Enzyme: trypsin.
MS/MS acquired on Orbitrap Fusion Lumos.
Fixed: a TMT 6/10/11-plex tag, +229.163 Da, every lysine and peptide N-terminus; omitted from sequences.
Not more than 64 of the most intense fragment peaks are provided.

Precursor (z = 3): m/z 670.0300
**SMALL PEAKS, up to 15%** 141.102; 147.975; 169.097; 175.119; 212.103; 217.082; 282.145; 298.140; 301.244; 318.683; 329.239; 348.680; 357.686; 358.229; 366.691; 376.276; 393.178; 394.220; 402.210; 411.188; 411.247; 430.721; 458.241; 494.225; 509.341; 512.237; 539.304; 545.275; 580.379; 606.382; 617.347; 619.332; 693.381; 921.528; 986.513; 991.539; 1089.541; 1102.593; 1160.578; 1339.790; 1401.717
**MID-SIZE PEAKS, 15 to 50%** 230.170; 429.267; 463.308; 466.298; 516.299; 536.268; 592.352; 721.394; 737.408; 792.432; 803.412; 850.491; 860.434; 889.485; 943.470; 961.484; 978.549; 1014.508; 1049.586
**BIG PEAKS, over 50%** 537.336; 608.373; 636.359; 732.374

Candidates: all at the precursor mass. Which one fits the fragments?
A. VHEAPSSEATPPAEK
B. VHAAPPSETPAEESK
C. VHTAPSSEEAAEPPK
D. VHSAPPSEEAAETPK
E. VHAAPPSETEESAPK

VHAAPPSETPAEESK, listed as B. In terms of matched b and y ions, the counts are 3 for A, 10 for B, 3 for C, 3 for D and 6 for E.

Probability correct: 0.99
Fragment ions:
ion	m/z
b4	608.373
b3	537.336
y6	889.485
b2	466.298
whole tag	230.170
y2	463.308
y3	592.352
y4	721.394
y5	792.432
y1	376.276
b1	329.239
PPSE internal	411.188
a4	580.379
PPSET internal	512.237
a1	301.244
a3	509.341
PAE internal	298.140
PPS internal	282.145